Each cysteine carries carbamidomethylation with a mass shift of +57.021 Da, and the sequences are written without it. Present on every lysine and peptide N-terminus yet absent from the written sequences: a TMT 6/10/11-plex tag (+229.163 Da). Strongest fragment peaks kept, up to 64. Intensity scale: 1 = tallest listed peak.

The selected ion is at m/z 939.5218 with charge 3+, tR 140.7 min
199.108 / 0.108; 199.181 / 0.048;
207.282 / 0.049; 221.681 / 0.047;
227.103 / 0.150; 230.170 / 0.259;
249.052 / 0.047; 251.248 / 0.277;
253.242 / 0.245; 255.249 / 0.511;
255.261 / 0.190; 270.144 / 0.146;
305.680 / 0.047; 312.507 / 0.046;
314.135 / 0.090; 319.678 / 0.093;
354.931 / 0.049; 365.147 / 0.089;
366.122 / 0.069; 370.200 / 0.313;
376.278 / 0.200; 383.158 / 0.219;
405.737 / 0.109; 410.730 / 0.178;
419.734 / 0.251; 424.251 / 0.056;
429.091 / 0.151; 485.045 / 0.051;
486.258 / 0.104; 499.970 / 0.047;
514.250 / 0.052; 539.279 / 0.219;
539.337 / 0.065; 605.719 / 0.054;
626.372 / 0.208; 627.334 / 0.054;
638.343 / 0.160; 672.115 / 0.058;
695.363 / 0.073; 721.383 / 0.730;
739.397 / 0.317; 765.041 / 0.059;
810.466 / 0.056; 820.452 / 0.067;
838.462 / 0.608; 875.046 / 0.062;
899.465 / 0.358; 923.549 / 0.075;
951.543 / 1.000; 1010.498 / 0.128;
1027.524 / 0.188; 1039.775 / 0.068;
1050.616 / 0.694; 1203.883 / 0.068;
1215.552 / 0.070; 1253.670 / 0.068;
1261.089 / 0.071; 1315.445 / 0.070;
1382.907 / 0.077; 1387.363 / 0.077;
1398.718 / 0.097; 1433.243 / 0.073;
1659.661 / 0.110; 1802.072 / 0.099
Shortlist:
  GHDVTVLVPESSLLIQGSESYK | 99%
Mods: only the fixed ones
Explained intensity: 65%
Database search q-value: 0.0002
Residues whose order the peaks leave open: G1-H2, P9-I15, G17-E19
Fragment ions:
199.108 / 0.108 [PE-CO internal]; 199.181 / 0.048 [?];
207.282 / 0.049 [?]; 221.681 / 0.047 [?];
227.103 / 0.150 [PE internal]; 230.170 / 0.259 [tag ion];
249.052 / 0.047 [?]; 251.248 / 0.277 [?];
253.242 / 0.245 [?]; 255.249 / 0.511 [?];
255.261 / 0.190 [?]; 270.144 / 0.146 [b3++];
305.680 / 0.047 [?]; 312.507 / 0.046 [?];
314.135 / 0.090 [PES internal]; 319.678 / 0.093 [b4++];
354.931 / 0.049 [?]; 365.147 / 0.089 [?];
366.122 / 0.069 [?]; 370.200 / 0.313 [b5++];
376.278 / 0.200 [y1]; 383.158 / 0.219 [?];
405.737 / 0.109 [?]; 410.730 / 0.178 [b6-H2O++];
419.734 / 0.251 [b6++]; 424.251 / 0.056 [b2];
429.091 / 0.151 [?]; 485.045 / 0.051 [?];
486.258 / 0.104 [?]; 499.970 / 0.047 [?];
514.250 / 0.052 [PESSL internal]; 539.279 / 0.219 [b3];
539.337 / 0.065 [y2]; 605.719 / 0.054 [?];
626.372 / 0.208 [y3]; 627.334 / 0.054 [PESSLL internal];
638.343 / 0.160 [b4]; 672.115 / 0.058 [?];
695.363 / 0.073 [?]; 721.383 / 0.730 [b5-H2O];
739.397 / 0.317 [b5]; 765.041 / 0.059 [?];
810.466 / 0.056 [a6]; 820.452 / 0.067 [b6-H2O];
838.462 / 0.608 [b6]; 875.046 / 0.062 [?];
899.465 / 0.358 [y6]; 923.549 / 0.075 [a7];
951.543 / 1.000 [b7]; 1010.498 / 0.128 [y7-NH3];
1027.524 / 0.188 [y7]; 1039.775 / 0.068 [?];
1050.616 / 0.694 [b8]; 1203.883 / 0.068 [?];
1215.552 / 0.070 [?]; 1253.670 / 0.068 [?];
1261.089 / 0.071 [?]; 1315.445 / 0.070 [?];
1382.907 / 0.077 [?]; 1387.363 / 0.077 [?];
1398.718 / 0.097 [?]; 1433.243 / 0.073 [?];
1659.661 / 0.110 [?]; 1802.072 / 0.099 [?]

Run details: In terms of species, the sample is from Cyprinodon variegatus. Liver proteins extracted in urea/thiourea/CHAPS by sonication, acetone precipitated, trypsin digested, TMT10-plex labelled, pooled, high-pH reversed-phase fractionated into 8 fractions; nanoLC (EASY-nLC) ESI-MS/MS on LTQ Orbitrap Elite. Proteolysis: trypsin. MS/MS acquired on LTQ Orbitrap Elite.